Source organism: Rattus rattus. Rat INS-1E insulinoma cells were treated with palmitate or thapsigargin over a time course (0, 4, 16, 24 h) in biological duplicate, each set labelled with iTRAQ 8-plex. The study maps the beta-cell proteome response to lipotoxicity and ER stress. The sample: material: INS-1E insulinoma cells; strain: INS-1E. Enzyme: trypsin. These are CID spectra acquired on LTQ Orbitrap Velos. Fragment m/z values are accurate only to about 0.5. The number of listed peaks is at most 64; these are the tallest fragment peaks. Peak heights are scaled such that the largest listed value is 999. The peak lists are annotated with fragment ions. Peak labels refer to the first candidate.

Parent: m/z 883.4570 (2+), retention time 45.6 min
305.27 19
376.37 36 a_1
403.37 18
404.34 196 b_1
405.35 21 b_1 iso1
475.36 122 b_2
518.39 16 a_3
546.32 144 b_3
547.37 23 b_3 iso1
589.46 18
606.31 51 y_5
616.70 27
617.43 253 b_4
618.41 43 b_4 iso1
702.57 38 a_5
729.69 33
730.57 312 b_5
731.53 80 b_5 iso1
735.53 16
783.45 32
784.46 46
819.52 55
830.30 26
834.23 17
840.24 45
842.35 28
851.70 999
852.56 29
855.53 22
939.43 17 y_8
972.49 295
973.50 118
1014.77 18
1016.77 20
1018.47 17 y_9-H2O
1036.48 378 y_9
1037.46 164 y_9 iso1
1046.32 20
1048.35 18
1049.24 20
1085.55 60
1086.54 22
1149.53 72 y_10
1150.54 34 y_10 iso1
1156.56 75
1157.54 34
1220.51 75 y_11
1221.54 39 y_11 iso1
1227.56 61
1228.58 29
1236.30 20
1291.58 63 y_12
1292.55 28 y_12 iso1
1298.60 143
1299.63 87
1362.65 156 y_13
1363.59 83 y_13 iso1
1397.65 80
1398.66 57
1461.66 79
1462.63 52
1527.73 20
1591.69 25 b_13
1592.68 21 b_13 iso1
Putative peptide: [+304.2054]-VAAALPGM[+15.9949]ESTQDR (99%)
Modifications: an iTRAQ 8-plex tag on the N-terminus and oxidation on M8 | Formula: C66[13C]7H124N21[15N]O26S | Error: +0.6 ppm | Share of listed intensity explained: 48% | Precursor neutral mass: 1764.899 Da | Order taken from the database: G7-E9, S10-D13